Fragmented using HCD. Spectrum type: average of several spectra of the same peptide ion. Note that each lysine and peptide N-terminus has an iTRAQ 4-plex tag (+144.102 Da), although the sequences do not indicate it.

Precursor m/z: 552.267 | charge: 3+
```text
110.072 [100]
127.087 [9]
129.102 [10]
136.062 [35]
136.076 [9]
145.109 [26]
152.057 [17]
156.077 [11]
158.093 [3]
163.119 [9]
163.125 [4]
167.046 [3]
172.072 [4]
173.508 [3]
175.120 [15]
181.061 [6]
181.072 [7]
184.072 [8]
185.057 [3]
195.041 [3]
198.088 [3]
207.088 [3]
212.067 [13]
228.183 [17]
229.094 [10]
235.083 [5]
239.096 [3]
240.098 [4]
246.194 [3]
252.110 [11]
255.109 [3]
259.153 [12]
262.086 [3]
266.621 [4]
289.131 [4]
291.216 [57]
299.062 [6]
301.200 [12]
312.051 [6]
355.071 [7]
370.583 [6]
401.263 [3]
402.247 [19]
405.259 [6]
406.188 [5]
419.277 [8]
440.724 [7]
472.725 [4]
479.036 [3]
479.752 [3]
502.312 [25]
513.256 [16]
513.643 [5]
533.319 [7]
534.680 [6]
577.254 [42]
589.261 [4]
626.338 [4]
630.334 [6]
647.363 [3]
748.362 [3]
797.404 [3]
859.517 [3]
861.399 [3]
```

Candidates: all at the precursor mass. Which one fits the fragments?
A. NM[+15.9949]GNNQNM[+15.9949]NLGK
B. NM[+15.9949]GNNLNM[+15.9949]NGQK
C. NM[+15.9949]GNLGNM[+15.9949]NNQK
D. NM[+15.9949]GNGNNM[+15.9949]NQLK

C fits best. Matched b and y ions per candidate: 4 for A, 5 for B, 8 for C and 4 for D.

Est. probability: 99%
Assigned peaks: y1 291.216, b4 577.254, cleaved tag 145.109, y2-NH3 402.247, b4-CH4SO 513.256, b1 259.153, y2 419.277, y3 533.319, y4-NH3 630.334, b2 406.188, b5-CH4SO 626.338, b7 861.399, b7-CH4SO 797.404, y4 647.363, y2-H2O 401.263